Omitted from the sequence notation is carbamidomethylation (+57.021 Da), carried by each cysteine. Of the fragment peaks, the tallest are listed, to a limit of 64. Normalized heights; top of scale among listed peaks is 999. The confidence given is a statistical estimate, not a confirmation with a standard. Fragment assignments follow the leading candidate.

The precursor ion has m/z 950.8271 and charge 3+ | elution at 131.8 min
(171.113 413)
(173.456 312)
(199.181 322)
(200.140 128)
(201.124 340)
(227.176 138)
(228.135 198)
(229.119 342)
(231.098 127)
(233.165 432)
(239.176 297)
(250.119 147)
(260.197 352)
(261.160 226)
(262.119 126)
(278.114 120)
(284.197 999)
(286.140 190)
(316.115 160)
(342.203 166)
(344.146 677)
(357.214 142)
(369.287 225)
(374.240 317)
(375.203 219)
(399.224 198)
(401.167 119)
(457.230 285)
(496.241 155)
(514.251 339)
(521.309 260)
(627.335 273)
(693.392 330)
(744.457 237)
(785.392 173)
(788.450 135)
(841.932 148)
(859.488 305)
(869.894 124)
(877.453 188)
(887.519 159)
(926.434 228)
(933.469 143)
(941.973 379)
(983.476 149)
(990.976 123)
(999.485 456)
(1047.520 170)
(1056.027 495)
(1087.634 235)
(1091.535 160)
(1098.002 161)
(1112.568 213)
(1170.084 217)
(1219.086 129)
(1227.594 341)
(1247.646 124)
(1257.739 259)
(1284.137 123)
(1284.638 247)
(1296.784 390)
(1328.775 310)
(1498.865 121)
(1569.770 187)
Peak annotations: 260.197 = y2 | 374.240 = y3 | 521.309 = y4 | 261.160 = y4++ | 693.392 = y6 | 1091.535 = y10 | 1247.646 = y11 | 1569.770 = y15 | 785.392 = y15++ | 841.932 = y16++ | 877.453 = y17++ | 941.973 = y18++ | 999.485 = y19++ | 1056.027 = y20++ | 1112.568 = y21++ | 1170.084 = y22++ | 1227.594 = y23++ | 1284.137 = y24++ | 171.113 = b2 | 284.197 = b3 | 627.335 = b6 | 357.214 = y3-NH3 | 933.469 = y18-NH3++ | 990.976 = y19-NH3++ | 1047.520 = y20-NH3++ | 1219.086 = y23-NH3++ | 199.181 = internal LI-CO | 200.140 = internal NL-CO | 201.124 = internal ID-CO | 227.176 = internal LI | 228.135 = internal NL | 229.119 = internal ID | 262.119 = internal FN | 316.115 = internal DEA | 342.203 = internal LID | 344.146 = internal IDD | 375.203 = internal FNL | 399.224 = internal GLID | 457.230 = internal LIDD | 1284.638 = y24++ M+1
Best candidate: IGLIDDIIDEALGGAHRGPEDTAFNLK
Match probability: 99%
Mods: none | Calculated monoisotopic mass: 2849.4559 Da | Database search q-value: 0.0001 | Protein: Acetyl-coenzyme A carboxylase carboxyl transferase subunit alpha (accA, D5RC96) | Organism: Fusobacterium nucleatum | Neutral mass: 2849.459 Da

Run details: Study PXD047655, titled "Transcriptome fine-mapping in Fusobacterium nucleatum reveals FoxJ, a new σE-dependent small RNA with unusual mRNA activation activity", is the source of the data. The sample analysed here came from Fusobacterium nucleatum subsp. nucleatum ATCC 23726. The sample: strain: ATCC 23726; material: cells; genome: NZ_CP028109.1. The proteins were cleaved with trypsin. Data were collected with HCD fragmentation on Orbitrap Fusion.